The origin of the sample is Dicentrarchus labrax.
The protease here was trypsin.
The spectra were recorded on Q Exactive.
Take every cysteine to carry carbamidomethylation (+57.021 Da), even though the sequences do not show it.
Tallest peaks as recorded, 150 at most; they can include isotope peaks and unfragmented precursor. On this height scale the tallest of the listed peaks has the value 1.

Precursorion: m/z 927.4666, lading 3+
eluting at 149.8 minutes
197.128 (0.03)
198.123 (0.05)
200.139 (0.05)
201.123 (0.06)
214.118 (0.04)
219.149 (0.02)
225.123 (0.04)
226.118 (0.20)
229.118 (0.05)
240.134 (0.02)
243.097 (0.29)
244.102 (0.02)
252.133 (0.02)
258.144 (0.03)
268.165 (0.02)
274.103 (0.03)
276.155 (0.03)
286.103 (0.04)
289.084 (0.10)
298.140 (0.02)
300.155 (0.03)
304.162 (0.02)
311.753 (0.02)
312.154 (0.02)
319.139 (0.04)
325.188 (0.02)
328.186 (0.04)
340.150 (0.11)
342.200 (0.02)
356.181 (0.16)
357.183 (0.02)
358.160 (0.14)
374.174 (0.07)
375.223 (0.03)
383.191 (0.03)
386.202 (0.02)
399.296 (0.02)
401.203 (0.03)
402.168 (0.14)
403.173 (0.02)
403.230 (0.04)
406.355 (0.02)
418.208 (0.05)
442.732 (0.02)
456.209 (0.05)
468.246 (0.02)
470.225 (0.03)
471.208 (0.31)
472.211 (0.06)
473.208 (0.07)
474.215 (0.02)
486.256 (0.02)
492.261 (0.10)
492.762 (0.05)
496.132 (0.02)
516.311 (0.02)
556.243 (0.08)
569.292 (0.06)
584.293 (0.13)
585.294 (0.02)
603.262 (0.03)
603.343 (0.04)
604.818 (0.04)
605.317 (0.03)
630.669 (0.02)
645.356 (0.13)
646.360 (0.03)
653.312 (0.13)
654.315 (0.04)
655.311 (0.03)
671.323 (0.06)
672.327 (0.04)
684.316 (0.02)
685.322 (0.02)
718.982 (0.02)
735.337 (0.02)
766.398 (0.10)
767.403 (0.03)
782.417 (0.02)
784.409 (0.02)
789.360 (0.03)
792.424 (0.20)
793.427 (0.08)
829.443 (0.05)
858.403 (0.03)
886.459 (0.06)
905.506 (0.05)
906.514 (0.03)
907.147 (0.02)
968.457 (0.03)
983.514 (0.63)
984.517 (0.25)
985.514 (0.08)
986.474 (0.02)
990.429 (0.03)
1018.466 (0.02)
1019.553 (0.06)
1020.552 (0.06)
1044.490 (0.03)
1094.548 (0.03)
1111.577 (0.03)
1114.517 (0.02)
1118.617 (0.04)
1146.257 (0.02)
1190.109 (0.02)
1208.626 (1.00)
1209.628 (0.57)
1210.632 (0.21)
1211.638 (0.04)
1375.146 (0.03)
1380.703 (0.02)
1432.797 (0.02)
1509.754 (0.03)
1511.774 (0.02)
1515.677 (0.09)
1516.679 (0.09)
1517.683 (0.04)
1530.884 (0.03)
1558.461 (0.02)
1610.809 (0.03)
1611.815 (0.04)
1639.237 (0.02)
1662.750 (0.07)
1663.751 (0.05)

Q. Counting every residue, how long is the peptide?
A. The peptide is 26 residues long.

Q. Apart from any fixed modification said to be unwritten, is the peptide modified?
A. Yes, acetylation on the N-terminus.

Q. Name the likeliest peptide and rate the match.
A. (ac)-AELDLSLSDALTDSVPQPGPESLVER (99%)

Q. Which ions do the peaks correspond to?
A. 197.128 VP internal, 198.123 PQ-CO internal, 201.123 LS internal, 226.118 PQ internal, 229.118 LD internal, 243.097 b2, 244.102 b2 M+1, 252.133 PGP internal, 274.103 SDA internal, 300.155 DAL internal, 304.162 y2, 325.188 VPQ internal, 328.186 a3, 340.150 ELD-H2O internal, 342.200 LDL internal, 356.181 b3, 357.183 b3 M+1, 358.160 ELD internal, 386.202 y3-NH3, 401.203 DALT internal, 403.230 y3, 471.208 b4, 472.211 b4 M+1, 492.261 y9++, 492.762 y9++ M+1, 516.311 y4, 584.293 b5, 585.294 b5 M+1, 603.343 y5, 604.818 y11++, 605.317 y11++ M+1, 653.312 b6-H2O, 654.315 b6-H2O M+1, 671.323 b6, 672.327 b6 M+1, 766.398 b7-H2O, 767.403 b7-H2O M+1, 784.409 b7, 829.443 y7, 886.459 y8, 968.457 b9-H2O, 983.514 y9, 984.517 y9 M+1, 985.514 y9 M+2, 986.474 b9, 1094.548 y10-NH3, 1111.577 y10, 1208.626 y11, 1209.628 y11 M+1, 1210.632 y11 M+2, 1211.638 y11 M+3, 1509.754 y14, 1610.809 y15, 1611.815 y15 M+1